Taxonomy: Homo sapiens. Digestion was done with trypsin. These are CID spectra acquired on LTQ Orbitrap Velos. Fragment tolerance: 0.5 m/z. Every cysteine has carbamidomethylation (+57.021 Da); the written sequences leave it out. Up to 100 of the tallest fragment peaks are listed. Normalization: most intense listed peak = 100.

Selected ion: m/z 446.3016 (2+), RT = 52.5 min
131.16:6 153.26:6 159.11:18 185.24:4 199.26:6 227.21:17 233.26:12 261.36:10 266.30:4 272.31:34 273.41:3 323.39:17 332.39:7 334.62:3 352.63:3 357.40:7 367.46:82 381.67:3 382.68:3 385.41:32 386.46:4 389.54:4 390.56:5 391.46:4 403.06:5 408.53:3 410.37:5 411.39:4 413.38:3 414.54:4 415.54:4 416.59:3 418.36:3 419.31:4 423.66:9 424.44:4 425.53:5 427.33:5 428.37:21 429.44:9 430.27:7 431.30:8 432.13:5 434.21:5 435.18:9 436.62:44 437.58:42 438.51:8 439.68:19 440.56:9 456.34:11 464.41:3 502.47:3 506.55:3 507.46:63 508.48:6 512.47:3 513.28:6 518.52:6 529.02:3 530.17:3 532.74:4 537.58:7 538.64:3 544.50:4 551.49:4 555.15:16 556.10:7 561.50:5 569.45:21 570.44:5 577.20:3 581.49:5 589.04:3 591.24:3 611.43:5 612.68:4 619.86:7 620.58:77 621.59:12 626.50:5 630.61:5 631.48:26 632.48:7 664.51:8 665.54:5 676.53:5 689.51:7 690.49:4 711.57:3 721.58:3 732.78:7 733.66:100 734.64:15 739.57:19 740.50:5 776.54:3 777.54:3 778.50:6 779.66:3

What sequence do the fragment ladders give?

The 2+ precursor at m/z 446.3016 corresponds to a neutral mass of 890.589 Da.

Start at 19.018 (water plus a proton) and follow the y series from the C-terminus:
y? 153.26: +134.24 = unidentified residues
y? 266.30: +113.04 = L/I
y? 323.39: +57.09 = G
y? 436.62: +113.23 = L/I
y? 507.46: +70.84 = A
y? 620.58: +113.12 = L/I
y? 733.66: +113.08 = L/I
Mass difference, last y ion to MH+: 157.94 = perhaps A + S, or G + T (order unknown)

The b series is read from the N-terminus and starts from a proton (1.007):
b2 159.11: +158.10 = perhaps A + S, or G + T (order unknown)
b3 272.31: +113.20 = L/I
b4 385.41: +113.10 = L/I
b5 456.34: +70.93 = A
b6 569.45: +113.11 = L/I
b7 626.50: +57.05 = G
b8 739.57: +113.07 = L/I
Gap from the last b ion to MH+ - H2O: 134.02 = unidentified residues

Sequence with mass gaps: <gap 158.10>LLALGL<gap 134.24>. Each L may be isoleucine.

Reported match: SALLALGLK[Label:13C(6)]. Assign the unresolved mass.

158.10: SA, 158.069 by calculation
134.24: K[Label:13C(6)], 134.115 by calculation
Peptide mass: 890.590 Da (calculated).

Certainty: 0.99
Fragment assignments: 131.16: a2; 153.26: y1; 159.11: b2; 266.30: y2; 272.31: b3; 323.39: y3; 367.46: y7^2; 385.41: b4; 386.46: b4 M+1; 428.37: a5; 436.62: y4; 456.34: b5; 507.46: y5; 508.48: y5 M+1; 551.49: b6-H2O; 569.45: b6; 570.44: b6 M+1; 620.58: y6; 621.59: y6 M+1; 626.50: b7; 721.58: b8-H2O; 733.66: y7; 734.64: y7 M+1; 739.57: b8; 740.50: b8 M+1